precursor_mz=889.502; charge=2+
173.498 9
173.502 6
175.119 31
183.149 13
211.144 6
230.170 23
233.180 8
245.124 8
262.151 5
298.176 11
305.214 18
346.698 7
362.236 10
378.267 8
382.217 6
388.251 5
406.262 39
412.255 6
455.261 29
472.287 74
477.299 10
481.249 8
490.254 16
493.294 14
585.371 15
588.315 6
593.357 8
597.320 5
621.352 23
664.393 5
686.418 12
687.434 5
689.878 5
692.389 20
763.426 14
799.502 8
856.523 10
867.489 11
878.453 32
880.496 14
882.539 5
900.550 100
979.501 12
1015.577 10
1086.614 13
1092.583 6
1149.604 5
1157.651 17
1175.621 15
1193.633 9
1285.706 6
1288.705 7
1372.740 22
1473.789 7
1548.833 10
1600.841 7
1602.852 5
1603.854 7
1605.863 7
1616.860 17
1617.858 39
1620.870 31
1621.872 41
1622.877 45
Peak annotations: 175.12 -> y(1), 183.15 -> internal IP-CO, 211.14 -> internal IP, 245.12 -> y(2)-NH3, 262.15 -> y(2), 298.18 -> internal PLS, 305.21 -> tag ion, 378.27 -> a(1), 406.26 -> b(1), 455.26 -> y(4)-NH3, 472.29 -> y(4), 493.29 -> b(2), 585.37 -> y(5), 593.36 -> a(3), 621.35 -> b(3), 664.39 -> a(4), 686.42 -> y(6), 692.39 -> b(4), 763.43 -> b(5), 799.50 -> y(7), 878.45 -> b(6), 880.50 -> parent-H2O^2, 882.54 -> y(8)-H2O, 900.55 -> y(8), 979.50 -> b(7), 1015.58 -> y(9), 1086.61 -> y(10), 1092.58 -> b(8), 1157.65 -> y(11), 1175.62 -> b(9)-H2O, 1193.63 -> b(9), 1285.71 -> y(12), 1288.71 -> b(10)-H2O, 1372.74 -> y(13)
Shortlist:
#1 [TMTpro]-TSQAADTLTIPLSR - 0.99
PTMs: a TMTpro tag on the N-terminus | Cleavages seen: 12 of 13 | Stretches of unproven order: P11-L12

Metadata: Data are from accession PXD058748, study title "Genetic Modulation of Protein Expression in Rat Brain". Taxon: Rattus norvegicus. For digestion, trypsin was used. The instrument was Orbitrap Fusion, and the fragmentation method was HCD.